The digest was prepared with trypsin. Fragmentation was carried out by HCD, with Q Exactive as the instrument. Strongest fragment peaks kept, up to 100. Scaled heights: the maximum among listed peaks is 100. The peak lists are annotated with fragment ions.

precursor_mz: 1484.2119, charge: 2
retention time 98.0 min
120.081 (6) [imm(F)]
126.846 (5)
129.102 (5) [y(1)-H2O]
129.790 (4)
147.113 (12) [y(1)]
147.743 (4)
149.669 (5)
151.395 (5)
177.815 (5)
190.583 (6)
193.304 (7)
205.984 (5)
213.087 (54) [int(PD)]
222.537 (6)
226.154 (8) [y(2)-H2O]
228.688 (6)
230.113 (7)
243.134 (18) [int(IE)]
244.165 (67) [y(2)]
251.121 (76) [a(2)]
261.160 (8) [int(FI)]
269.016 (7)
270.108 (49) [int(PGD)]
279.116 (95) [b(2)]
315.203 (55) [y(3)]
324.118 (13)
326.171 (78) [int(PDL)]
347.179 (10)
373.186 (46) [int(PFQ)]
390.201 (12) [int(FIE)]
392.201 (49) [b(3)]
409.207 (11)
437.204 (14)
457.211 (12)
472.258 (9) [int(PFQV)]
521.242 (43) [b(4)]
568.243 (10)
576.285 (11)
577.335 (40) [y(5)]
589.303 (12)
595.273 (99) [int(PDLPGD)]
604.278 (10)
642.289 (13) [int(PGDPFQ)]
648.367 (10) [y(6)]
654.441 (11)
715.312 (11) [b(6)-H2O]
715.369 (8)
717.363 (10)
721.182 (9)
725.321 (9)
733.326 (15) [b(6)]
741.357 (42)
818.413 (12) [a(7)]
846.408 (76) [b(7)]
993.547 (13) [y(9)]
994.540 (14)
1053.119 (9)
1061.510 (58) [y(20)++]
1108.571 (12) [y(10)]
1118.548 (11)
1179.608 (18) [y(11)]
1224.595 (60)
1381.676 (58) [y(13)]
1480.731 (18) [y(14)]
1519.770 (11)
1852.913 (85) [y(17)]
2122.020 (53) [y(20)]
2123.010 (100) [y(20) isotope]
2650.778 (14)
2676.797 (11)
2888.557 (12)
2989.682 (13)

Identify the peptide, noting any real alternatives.
* MFIEPDLPGDPFQVSDADTMLAYVAPK (99%)

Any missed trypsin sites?
Zero missed sites.

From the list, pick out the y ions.
y1, y2, y3, y5, y6, y9, y10, y11, y13, y14, y17 and y20.

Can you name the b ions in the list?
b2, b3, b4, b6 and b7.

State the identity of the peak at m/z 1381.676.
That's y(13) at m/z 1381.676, in other words the last 13 residues (SDADTMLAYVAPK), charge 1+.